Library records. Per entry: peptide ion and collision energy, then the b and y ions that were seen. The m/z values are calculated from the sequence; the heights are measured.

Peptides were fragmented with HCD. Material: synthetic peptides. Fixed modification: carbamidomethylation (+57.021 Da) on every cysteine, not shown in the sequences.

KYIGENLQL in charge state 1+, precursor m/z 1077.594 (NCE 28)
818.441 / 100% [b7]
946.499 / 97% [b8]
591.314 / 38% [b5]
705.357 / 35% [b6]
786.436 / 27% [y7]
405.250 / 14% [b3]
673.352 / 11% [y6]
260.160 / 10% [y2]
949.499 / 10% [y8]
462.271 / 6% [b4]
292.166 / 4% [b2]
373.245 / 4% [y3]

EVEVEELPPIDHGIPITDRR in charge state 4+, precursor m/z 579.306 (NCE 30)
496.276 / 100% [y13^3]
743.910 / 67% [y13^2]
695.383 / 31% [y12^2]
229.118 / 23% [b2]
358.161 / 20% [b3]
532.802 / 15% [y9^2]
463.925 / 10% [y12^3]
800.452 / 9% [y14^2]
166.114 / 7% [y2^2]
533.970 / 6% [y14^3]
379.219 / 5% [y6^2]
929.495 / 5% [y16^2]
590.315 / 5% [y10^2]
331.220 / 4% [y2]
864.973 / 4% [y15^2]
175.119 / 4% [y1]
646.857 / 4% [y11^2]
1064.596 / 3% [y9]
457.229 / 2% [b4]
619.999 / 2% [y16^3]
757.432 / 2% [y6]
586.272 / 1% [b5]

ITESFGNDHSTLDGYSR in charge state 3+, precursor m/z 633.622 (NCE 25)
842.864 / 100% [y15^2]
893.387 / 65% [y16^2]
778.342 / 49% [y14^2]
215.139 / 35% [b2]
661.292 / 26% [y12^2]
734.826 / 19% [y13^2]
482.236 / 10% [y4]
819.358 / 9% [b15^2]
597.263 / 7% [y5]
811.394 / 5% [y7]
710.347 / 5% [y6]
578.282 / 3% [b5]
431.214 / 3% [b4]
175.119 / 3% [y1]
262.151 / 2% [y2]

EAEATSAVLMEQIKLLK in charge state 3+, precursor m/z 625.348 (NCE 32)
201.087 / 100% [b2]
737.439 / 97% [y13^2]
1002.602 / 94% [y8]
686.915 / 93% [y12^2]
1115.686 / 85% [y9]
147.113 / 79% [y1]
558.346 / 68% [y9^2]
607.881 / 60% [y10^2]
871.561 / 59% [y7]
772.958 / 53% [y14^2]
643.399 / 41% [y11^2]
260.197 / 40% [y2]
373.281 / 37% [y3]
501.376 / 34% [y4]
501.804 / 29% [y8^2]
742.519 / 28% [y6]
614.460 / 27% [y5]
837.479 / 27% [y15^2]
1214.754 / 21% [y10]
330.130 / 17% [b3]
187.144 / 13% [y3^2]
1285.791 / 10% [y11]
1372.823 / 5% [y12]
436.284 / 5% [y7^2]
401.167 / 2% [b4]

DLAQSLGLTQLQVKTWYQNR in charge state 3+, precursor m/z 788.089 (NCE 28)
867.968 / 100% [y14^2]
968.026 / 78% [y16^2]
229.118 / 45% [b2]
924.510 / 37% [y15^2]
782.915 / 27% [y12^2]
300.155 / 21% [b3]
1032.055 / 21% [y17^2]
1067.574 / 20% [y18^2]
839.457 / 13% [y13^2]
867.411 / 9% [y6]
995.506 / 9% [y7]
515.246 / 7% [b5]
732.391 / 7% [y11^2]
428.214 / 7% [b4]
766.363 / 6% [y5]
580.284 / 6% [y4]
668.362 / 5% [y10^2]
1094.573 / 4% [b19^2]
1094.574 / 4% [y8]
498.257 / 4% [y7^2]
628.330 / 4% [b6]
1222.633 / 4% [y9]
611.820 / 3% [y9^2]
175.119 / 3% [y1]
417.220 / 2% [y3]
685.352 / 2% [b7]
547.791 / 2% [y8^2]
1335.717 / 2% [y10]
798.436 / 1% [b8]
1463.775 / 1% [y11]
289.162 / 1% [y2]

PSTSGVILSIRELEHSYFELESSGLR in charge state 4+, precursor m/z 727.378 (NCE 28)
648.331 / 100% [y6]
937.150 / 98% [y25^3]
761.415 / 93% [y7]
1037.526 / 85% [y9]
908.140 / 84% [y24^3]
185.092 / 78% [b2]
890.458 / 76% [y8]
519.289 / 75% [y5]
716.032 / 72% [b19^3]
874.457 / 63% [y23^3]
569.641 / 62% [b16^3]
845.446 / 45% [y22^3]
540.630 / 30% [b15^3]
623.995 / 30% [b17^3]
1200.589 / 30% [y10]
1287.622 / 23% [y11]
753.727 / 22% [b20^3]
673.018 / 22% [b18^3]
741.912 / 22% [b14^2]
712.844 / 21% [y12^2]
432.257 / 20% [y4]
793.417 / 19% [y20^3]
810.441 / 18% [b15^2]
175.119 / 18% [y1]
1189.621 / 18% [y20^2]
345.224 / 15% [y3]
1133.079 / 15% [y19^2]
1076.537 / 14% [y18^2]
796.741 / 14% [b21^3]
1073.544 / 14% [b19^2]
826.439 / 14% [y21^3]
286.140 / 12% [b3]
853.957 / 10% [b16^2]
529.262 / 10% [b6]
642.346 / 9% [b7]
373.172 / 9% [b4]
935.489 / 8% [b17^2]
911.464 / 7% [b25^3]
1267.666 / 7% [y22^2]
755.722 / 6% [y19^3]
833.907 / 5% [y14^2]
1311.182 / 4% [y23^2]
755.430 / 4% [b8]
381.211 / 4% [y7^2]
1009.023 / 4% [b18^2]
620.848 / 4% [b12^2]
777.365 / 4% [y13^2]
1130.086 / 3% [b20^2]
825.752 / 3% [b22^3]
651.322 / 3% [y16^3]
430.193 / 3% [b5]
842.462 / 3% [b9]
288.203 / 2% [y2]
600.798 / 2% [y10^2]

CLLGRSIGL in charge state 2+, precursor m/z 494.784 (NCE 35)
715.446 / 100% [y7]
602.362 / 52% [y6]
274.122 / 18% [b2]
828.530 / 10% [y8]
189.123 / 7% [y2]
687.361 / 6% [b6]
132.102 / 6% [y1]
387.206 / 4% [b3]
800.445 / 3% [b7]
857.466 / 3% [b8]
545.341 / 2% [y5]
344.184 / 2% [b6^2]
600.329 / 2% [b5]
358.227 / 1% [y7^2]
429.237 / 1% [b8^2]
300.668 / 1% [b5^2]
389.239 / 1% [y4]
302.207 / 1% [y3]

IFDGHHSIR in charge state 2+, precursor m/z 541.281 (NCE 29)
484.738 / 100% [y8^2]
821.401 / 85% [y7]
512.294 / 51% [y4]
411.204 / 46% [y7^2]
706.374 / 38% [y6]
353.691 / 37% [y6^2]
968.470 / 27% [y8]
175.119 / 23% [y1]
375.235 / 23% [y3]
325.180 / 14% [y5^2]
649.353 / 12% [y5]
261.160 / 11% [b2]
570.267 / 11% [b5]
794.358 / 3% [b7]
376.187 / 3% [b3]

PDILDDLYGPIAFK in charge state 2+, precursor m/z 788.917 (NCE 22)
326.171 / 100% [b3]
1138.578 / 99% [y10]
632.377 / 92% [y6]
795.440 / 82% [y7]
554.282 / 63% [b5]
147.113 / 56% [y1]
1251.662 / 56% [y11]
945.456 / 49% [b8]
294.181 / 46% [y2]
782.393 / 46% [b7]
1023.551 / 45% [y9]
213.087 / 42% [b2]
1283.652 / 36% [b12]
439.255 / 35% [b4]
669.309 / 33% [b6]
908.524 / 33% [y8]
575.355 / 24% [y5]

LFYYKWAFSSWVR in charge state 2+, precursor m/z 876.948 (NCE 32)
1038.516 / 100% [y8]
261.160 / 54% [b2]
852.436 / 53% [y7]
1166.611 / 39% [y9]
424.223 / 36% [b3]
1329.674 / 29% [y10]
781.399 / 21% [y6]
175.119 / 12% [y1]
634.331 / 10% [y5]
583.809 / 8% [y9^2]
1492.737 / 7% [y11]
746.872 / 6% [y11^2]
547.299 / 5% [y4]
901.461 / 5% [b6]
665.341 / 4% [y10^2]
820.406 / 4% [y12^2]
972.498 / 3% [b7]
587.286 / 2% [b4]

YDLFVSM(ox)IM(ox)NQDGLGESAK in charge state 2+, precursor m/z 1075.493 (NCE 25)
1512.667 / 100% [y14]
491.246 / 49% [y5]
1165.515 / 46% [y11]
392.182 / 39% [b3]
661.352 / 33% [y7]
539.250 / 33% [b4]
1278.599 / 33% [y12]
638.318 / 31% [b5]
305.182 / 28% [y3]
1611.735 / 28% [y15]
1018.480 / 28% [y10]
879.906 / 26% [y16^2]
806.371 / 22% [y15^2]
1425.635 / 22% [y13]
776.378 / 19% [y8]
756.837 / 15% [y14^2]
904.437 / 14% [y9]
985.470 / 13% [b8]
936.448 / 11% [y17^2]
872.386 / 11% [b7]
1659.739 / 10% [b14]
434.225 / 10% [y4]
1489.634 / 10% [b12]
279.098 / 9% [b2]
218.150 / 9% [y2]
1132.505 / 5% [b9]
147.113 / 4% [y1]
1374.607 / 4% [b11]
604.330 / 4% [y6]
713.321 / 3% [y13^2]

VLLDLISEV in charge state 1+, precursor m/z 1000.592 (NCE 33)
441.271 / 100% [b4]
213.160 / 40% [b2]
554.355 / 35% [b5]
326.244 / 16% [b3]
334.161 / 4% [y3]
667.439 / 3% [b6]
247.129 / 1% [y2]
447.245 / 1% [y4]
754.471 / 1% [b7]
560.329 / 1% [y5]
883.513 / 1% [b8]